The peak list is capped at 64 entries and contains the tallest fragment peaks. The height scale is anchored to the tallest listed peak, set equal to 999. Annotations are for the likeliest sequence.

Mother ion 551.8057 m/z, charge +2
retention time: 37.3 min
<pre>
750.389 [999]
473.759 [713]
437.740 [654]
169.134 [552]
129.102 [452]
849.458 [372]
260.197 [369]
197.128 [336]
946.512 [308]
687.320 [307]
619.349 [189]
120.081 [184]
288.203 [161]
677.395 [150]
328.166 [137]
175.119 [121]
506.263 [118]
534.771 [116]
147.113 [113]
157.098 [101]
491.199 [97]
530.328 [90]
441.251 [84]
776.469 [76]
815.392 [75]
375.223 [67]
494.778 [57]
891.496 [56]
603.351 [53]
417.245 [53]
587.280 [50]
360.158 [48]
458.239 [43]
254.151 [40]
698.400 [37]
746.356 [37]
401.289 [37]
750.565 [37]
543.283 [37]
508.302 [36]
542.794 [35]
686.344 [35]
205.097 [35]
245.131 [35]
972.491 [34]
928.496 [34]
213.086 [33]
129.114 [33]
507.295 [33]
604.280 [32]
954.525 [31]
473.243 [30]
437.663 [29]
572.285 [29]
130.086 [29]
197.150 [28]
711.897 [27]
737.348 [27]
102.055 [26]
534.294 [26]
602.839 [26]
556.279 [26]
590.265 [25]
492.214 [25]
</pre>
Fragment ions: a(2)+ (129.102), y(1)-NH3+ (130.086), y(1)+ (147.113), b(2)+ (157.098), int(VP-CO) (169.134), int(VP) (197.128), int(ML) (245.131), b(3)+ (254.151), y(2)+ (260.197), int(PVM) (328.166), int(LMD) (360.158), y(3)+ (375.223), int(PVML) (441.251), int(LMDL) (473.243), y(8)++ (473.759), int(MLMD) (491.199), y(4)+ (506.263), prec-H2O++ (542.794), y(5)+ (619.349), int(PVMLMD) (687.320), y(6)+ (750.389), y(7)+ (849.458), y(8)-H2O+ (928.496), y(8)+ (946.512)
Hits:
1) GVPVMLMDLK | very strong, 99%
Chemical formula: C49H87N11O13S2
Theoretical neutral mass: 1101.5926 Da
Bond coverage: 8 of 9
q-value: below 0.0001
Source protein: Helicase HerA-like C-terminal domain-containing protein (Celly_2192, F0RF38)
Protein's organism: Cellulophaga lytica

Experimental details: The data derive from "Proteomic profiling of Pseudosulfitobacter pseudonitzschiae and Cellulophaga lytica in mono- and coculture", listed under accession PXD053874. Species in the dataset: Cellulophaga lytica and Pseudosulfitobacter pseudonitzschiae. Recorded for this sample: material: cells from agar colonies; medium: RMAR agar (1.2% agar). Protein cleavage by trypsin. Run on Orbitrap Exploris 480, fragmented with HCD.